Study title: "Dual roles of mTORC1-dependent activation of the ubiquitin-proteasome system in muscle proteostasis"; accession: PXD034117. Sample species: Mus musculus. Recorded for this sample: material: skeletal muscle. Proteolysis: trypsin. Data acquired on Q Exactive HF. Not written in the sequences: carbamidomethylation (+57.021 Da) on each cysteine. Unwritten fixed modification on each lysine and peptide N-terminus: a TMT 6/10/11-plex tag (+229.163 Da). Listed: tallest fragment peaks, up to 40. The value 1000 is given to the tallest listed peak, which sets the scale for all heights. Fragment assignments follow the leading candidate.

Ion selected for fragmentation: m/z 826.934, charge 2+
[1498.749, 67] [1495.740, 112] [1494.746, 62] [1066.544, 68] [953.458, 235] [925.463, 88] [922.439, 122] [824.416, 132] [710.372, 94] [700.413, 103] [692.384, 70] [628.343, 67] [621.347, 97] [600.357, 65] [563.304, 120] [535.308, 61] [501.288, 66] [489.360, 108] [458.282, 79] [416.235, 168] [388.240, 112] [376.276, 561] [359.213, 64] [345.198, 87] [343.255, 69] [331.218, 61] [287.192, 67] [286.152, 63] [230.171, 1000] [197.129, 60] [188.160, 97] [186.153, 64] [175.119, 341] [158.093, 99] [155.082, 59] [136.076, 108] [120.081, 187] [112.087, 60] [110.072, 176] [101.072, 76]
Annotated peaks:
175.119,y1 +R
700.413,y6
287.192,b1 +G
416.235,b2 +E
563.304,b3 +F
710.372,b4 +F
824.416,b5 +N
953.458,b6 +E
1066.544,b7 +L
158.093,y1-NH3
286.152,y2-NH3
388.240,a2
535.308,a3
925.463,a6
101.072,immonium Q
112.087,immonium R-NH3
120.081,immonium F
230.171,whole tag
Peptide: GEFFNELVGQQR - 99%
Molecular formula: C71[13C]4H114N19[15N]O22
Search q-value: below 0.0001
Protein match: Integrin beta-1 (Itgb1, P09055)
Taxon: Mus musculus
Order not shown by the fragments: V8-Q11